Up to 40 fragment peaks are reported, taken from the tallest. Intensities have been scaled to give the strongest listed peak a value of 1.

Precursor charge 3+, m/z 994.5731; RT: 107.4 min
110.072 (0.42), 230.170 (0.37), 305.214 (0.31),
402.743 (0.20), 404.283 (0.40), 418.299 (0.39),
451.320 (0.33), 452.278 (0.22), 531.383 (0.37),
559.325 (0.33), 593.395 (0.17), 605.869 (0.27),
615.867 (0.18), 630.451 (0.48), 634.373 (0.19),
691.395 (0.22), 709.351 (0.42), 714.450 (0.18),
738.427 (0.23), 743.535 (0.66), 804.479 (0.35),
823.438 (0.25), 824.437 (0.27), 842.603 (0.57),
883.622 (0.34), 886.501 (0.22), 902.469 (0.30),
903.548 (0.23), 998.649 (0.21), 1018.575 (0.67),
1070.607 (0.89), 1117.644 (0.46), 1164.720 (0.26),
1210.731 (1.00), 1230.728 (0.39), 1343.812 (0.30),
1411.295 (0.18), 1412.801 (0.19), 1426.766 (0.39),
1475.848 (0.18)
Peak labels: 451.32 [y1], 883.62 [y2], 998.65 [y3], 1210.73 [y5], 605.87 [y5++], 1475.85 [y7], 738.43 [y7++], 404.28 [b1], 634.37 [b3], 691.40 [b4], 804.48 [b5], 903.55 [b6], 1018.58 [b7], 1117.64 [b8], 1230.73 [b9], 1343.81 [b10], 886.50 [b13++], 110.07 [imm. H], 305.21 [intact tag]
Ranking:
- (tmtpro)-VTEGLVDVILYHQPDDK(tmtpro)K(tmtpro) (0.99)
Modified residues: a TMTpro tag on the N-terminus, a TMTpro tag on K17 and a TMTpro tag on K18; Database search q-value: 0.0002; Source protein: Heterogeneous nuclear ribonucleoprotein R (HNRNPR, O43390); Protein positions: 269-286; Precursor neutral mass: 2980.697 Da

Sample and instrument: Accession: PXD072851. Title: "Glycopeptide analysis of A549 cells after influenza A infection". Experimental condition: organism: Homo sapiens; influenza A virus; strain: A549; material: cells; fraction: F13. Protein digestion was performed with trypsin. Fragmentation was carried out by HCD.